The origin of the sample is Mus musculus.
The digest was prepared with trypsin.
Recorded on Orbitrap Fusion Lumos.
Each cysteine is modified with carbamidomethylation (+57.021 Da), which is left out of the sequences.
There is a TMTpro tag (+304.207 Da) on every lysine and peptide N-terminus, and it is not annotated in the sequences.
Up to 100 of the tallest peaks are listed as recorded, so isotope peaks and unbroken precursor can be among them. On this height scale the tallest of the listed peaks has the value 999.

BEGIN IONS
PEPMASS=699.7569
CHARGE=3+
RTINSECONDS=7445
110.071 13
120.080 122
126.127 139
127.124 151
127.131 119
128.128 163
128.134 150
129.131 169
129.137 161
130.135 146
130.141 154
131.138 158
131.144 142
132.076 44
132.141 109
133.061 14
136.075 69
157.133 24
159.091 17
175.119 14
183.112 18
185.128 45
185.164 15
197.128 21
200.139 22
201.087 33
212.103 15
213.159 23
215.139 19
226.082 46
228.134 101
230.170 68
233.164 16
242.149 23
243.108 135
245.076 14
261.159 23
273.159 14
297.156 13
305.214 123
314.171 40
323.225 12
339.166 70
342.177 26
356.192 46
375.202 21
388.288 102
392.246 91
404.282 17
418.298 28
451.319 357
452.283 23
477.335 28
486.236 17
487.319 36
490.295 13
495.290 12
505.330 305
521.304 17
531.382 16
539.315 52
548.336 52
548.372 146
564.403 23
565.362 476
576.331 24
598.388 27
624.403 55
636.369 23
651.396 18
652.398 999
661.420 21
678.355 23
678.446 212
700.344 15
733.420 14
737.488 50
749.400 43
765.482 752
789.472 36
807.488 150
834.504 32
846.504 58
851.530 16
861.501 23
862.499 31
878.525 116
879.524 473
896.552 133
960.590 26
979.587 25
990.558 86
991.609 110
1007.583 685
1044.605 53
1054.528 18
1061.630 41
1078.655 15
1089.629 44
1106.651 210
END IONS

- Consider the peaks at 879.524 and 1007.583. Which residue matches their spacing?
  Observed 128.059, residue mass 128.059, matched to glutamine (Q).

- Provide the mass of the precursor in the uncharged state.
  Multiplying (m/z − 1.00728) by 3 gives a neutral mass of 2096.249 Da.

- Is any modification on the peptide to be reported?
  No, none.

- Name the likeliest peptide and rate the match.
  SIFLNQVLAEINK (99%)

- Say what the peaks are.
  b3	652.398
b4	765.482
b6	1007.583
y2	565.362
b5	879.524
y1	451.319
b2	505.330
y3	678.446
b7	1106.651
tag reporter	129.131
tag reporter	128.128
tag reporter	129.137
tag reporter	131.138
tag reporter	130.141
tag reporter	127.124
tag reporter	128.134
y4	807.488
tag reporter	130.135
tag reporter	131.144
tag reporter	126.127
internal NQ	243.108
intact tag	305.214
imm. F	120.080
tag reporter	127.131
y5	878.525
y6	991.609
tag reporter	132.141
internal LN	228.134
b1	392.246
b6-NH3	990.558
a3	624.403
y2-NH3	548.336
a4	737.488
internal LNQ	356.192
internal LA	185.128
b7-NH3	1089.629
internal LAE	314.171
y4-H2O	789.472
b2-H2O	487.319
internal AE	201.087
b5-NH3	862.499
a2	477.335
internal NQV	342.177
a6	979.587
internal LA-CO	157.133
internal VL	213.159
internal IF	261.159
internal LN-CO	200.139
y3-NH3	661.420
internal FLN	375.202
internal IF-CO	233.164
a5	851.530
internal VL-CO	185.164
a7	1078.655

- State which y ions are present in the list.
  y1, y2, y3, y4, y5 and y6.